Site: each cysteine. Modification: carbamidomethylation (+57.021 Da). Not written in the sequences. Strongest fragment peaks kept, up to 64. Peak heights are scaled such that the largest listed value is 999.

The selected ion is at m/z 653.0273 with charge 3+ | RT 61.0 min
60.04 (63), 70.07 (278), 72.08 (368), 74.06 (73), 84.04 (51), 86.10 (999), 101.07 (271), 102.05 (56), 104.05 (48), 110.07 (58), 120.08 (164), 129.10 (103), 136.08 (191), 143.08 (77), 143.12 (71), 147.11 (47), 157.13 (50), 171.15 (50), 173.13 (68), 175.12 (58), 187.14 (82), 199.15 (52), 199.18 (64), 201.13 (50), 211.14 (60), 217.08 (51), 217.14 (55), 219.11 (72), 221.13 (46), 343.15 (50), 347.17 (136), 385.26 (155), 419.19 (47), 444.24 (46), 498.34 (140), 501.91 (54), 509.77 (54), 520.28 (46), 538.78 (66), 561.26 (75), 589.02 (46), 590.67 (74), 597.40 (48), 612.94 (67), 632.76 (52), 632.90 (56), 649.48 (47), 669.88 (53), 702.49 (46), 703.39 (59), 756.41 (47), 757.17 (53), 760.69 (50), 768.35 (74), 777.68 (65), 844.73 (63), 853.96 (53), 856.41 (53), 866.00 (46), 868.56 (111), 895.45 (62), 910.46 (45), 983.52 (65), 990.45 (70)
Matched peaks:
y1 +R 175.12
y3 +PL 385.26
y4 +L 498.34
y5 +V 597.40
y8 +TLG 868.56
y15^2 756.41
b2 +AF 219.11
b3 +Q 347.17
b5 +VD 561.26
b10 990.45
Imm-S 60.04
Imm-P 70.07
Imm-V 72.08
Imm-T 74.06
Imm-Q-17 84.04
Imm-L/I 86.10
Imm-Q 101.07
Imm-F 120.08
Likeliest peptide: AFQVDPTSGSVTLGVLPLR (prob. 99%)
Mods: none
Chemical formula: C88H145N23O27
Precursor mass error: -4.1 ppm
Explained intensity: 53%
Bonds covered: 10 of 18
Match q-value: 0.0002
Source protein: Cadherin-16 (CDH16, O75309)
Residues: 390-408
Observed mass: 1956.060 Da

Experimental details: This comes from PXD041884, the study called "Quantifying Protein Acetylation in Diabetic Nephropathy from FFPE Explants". The biological material was derived from Homo sapiens. The sample: material: kidney explant tissue (formalin-fixed paraffin-embedded); clinical group: non-diabetic control. The digestion used trypsin. Peptides were fragmented with CID and the spectra were recorded on 6550 iFunnel Q-TOF LC/MS.